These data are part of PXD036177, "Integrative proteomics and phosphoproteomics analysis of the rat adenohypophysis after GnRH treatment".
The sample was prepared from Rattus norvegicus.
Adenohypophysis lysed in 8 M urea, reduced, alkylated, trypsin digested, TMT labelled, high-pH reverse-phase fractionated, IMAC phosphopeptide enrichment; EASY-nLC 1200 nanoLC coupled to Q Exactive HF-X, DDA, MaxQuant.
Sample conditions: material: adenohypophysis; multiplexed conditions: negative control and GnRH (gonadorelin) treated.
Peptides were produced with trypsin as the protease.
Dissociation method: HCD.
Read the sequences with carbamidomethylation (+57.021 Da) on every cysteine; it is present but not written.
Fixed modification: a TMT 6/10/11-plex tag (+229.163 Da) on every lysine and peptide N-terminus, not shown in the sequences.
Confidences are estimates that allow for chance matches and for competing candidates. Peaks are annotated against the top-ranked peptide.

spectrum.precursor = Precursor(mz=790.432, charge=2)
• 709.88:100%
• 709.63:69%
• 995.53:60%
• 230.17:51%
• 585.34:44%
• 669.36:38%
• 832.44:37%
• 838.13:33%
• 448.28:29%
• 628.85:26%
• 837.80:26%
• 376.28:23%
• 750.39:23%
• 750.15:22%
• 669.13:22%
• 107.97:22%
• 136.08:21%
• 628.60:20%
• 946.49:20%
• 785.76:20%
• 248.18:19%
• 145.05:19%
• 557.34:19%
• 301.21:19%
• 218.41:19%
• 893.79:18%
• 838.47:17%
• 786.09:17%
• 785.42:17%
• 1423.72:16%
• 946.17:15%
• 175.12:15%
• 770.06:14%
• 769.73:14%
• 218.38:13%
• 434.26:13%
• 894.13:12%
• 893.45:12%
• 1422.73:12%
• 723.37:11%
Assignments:
* 376.28 = y(1)+
* 995.53 = y(6)+
* 301.21 = b(1)+
* 448.28 = b(2)+
* 585.34 = b(3)+
* 946.49 = b(6)+
* 557.34 = a(3)+
* 136.08 = immonium Y
* 230.17 = intact tag
Assignment: AFHPTYEEK (confidence 98%)
Elemental formula: C68[13C]8H112N14[15N]2O20; Calculated mass: 1578.8448 Da; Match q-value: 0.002; Taxon: Rattus norvegicus; Precursor neutral mass: 1578.849 Da